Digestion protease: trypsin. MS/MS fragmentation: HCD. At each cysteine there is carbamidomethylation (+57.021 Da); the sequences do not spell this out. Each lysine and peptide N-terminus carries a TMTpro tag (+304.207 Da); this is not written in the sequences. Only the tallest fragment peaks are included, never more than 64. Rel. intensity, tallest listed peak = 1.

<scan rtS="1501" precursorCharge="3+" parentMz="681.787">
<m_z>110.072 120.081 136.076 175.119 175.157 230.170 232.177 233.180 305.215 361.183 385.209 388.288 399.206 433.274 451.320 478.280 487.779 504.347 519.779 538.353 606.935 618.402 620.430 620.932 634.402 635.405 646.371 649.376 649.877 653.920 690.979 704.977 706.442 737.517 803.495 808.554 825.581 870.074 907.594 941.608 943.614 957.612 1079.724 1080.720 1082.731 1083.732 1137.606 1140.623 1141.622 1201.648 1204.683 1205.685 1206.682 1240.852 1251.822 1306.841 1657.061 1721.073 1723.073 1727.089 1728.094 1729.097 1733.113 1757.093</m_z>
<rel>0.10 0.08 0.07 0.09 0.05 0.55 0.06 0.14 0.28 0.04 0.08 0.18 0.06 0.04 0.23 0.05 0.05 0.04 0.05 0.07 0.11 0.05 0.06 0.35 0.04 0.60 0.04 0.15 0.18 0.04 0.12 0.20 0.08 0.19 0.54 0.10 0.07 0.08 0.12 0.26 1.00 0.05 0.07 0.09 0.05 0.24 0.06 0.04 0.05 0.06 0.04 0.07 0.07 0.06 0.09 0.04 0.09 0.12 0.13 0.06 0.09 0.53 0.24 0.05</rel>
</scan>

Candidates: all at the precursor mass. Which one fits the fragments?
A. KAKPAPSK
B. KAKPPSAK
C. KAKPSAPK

KAKPAPSK, option A.

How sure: almost certain, 99%
Fragment assignments: {"305.215": "cleaved tag", "451.320": "y1+", "538.353": "y2+", "618.402": "y6++", "620.932": "b3++", "635.405": "y3+", "653.920": "y7++", "704.977": "b5++", "706.442": "y4+", "737.517": "b1+", "803.495": "y5+", "808.554": "b2+", "1240.852": "b3+", "1306.841": "y7+"}